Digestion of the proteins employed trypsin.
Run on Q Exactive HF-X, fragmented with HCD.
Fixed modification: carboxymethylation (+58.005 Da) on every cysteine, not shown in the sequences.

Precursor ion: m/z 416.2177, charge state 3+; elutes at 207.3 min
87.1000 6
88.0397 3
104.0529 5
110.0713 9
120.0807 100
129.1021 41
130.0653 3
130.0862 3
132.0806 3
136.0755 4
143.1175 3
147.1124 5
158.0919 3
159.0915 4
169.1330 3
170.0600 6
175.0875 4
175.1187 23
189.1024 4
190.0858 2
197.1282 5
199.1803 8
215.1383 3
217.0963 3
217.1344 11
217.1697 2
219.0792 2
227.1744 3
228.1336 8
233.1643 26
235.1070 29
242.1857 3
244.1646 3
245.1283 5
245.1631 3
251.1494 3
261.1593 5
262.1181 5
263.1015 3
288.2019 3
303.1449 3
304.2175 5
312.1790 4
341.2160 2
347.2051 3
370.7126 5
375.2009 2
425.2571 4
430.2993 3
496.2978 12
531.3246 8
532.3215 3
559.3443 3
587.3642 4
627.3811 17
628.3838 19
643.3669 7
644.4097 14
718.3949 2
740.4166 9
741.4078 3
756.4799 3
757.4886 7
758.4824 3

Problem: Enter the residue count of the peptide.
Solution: A total of 10 residues.

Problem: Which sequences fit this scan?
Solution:
1. FLMDPFAIHR [very strong]

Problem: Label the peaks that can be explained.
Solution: 88.04 (imm D), 104.05 (imm M), 110.07 (imm H), 120.08 (imm F), 158.09 (y_1-NH3), 175.12 (y_1), 217.13 (internal-PF-CO), 233.16 (a_2), 245.13 (internal-PF), 251.15 (internal-IH), 261.16 (b_2), 312.18 (y_2), 370.71 (y_6++), 425.26 (y_3), 496.30 (y_4), 643.37 (y_5), 740.42 (y_6)

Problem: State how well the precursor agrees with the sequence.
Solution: The error is -1.3 ppm, given a calculated m/z of 416.2182.

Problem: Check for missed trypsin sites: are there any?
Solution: None.